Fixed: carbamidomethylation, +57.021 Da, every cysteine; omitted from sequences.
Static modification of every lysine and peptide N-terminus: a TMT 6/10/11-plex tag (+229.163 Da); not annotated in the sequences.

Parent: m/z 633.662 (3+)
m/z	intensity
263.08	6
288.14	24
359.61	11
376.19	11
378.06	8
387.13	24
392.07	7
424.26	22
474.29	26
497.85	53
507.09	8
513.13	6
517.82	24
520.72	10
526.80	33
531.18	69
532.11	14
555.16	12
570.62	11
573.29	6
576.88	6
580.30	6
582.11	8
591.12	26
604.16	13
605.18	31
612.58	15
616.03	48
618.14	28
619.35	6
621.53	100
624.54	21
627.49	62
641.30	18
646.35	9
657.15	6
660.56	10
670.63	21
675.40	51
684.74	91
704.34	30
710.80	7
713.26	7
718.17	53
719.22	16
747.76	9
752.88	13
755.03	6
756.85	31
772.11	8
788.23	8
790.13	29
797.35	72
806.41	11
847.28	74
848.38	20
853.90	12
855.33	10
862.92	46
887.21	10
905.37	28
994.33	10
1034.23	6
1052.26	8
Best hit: FEVIEFDDGSGSVLR (almost certain, 99%)
Modifications: only the fixed ones
Calculated mass: 1897.9624 Da
Share of listed intensity explained: 67%
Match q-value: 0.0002
Observed mass: 1897.964 Da
Annotation: 684.74 is b10++, 847.28 is b5, 797.35 is b13-H2O++, 531.18 is y5, 627.49 is precursor-H2O+++, 718.17 is b4, 675.40 is y7, 862.92 is b14++, 526.80 is y10++, 756.85 is b12++, 605.18 is b3, 704.34 is b11-H2O++, 790.13 is y8, 905.37 is y9, 618.14 is y6, 591.12 is y11++, 474.29 is y4, 387.13 is y3, 288.14 is y2, 848.38 is b5 isotope, 641.30 is b9++, 719.22 is b4 isotope, 612.58 is b8++, 532.11 is y5 isotope, 853.90 is b14-H2O++, 555.16 is b7++, 806.41 is b13++, 994.33 is b6, 747.76 is b12-H2O++, 1052.26 is y10, 713.26 is b11++, 657.15 is y7-H2O, 513.13 is y5-H2O

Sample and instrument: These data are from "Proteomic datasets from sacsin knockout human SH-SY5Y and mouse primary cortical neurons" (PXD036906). Source organism: Mus musculus. The digestion used trypsin. Tandem mass spectra were obtained by CID. The fragment scans are low resolution (about ±0.5 m/z).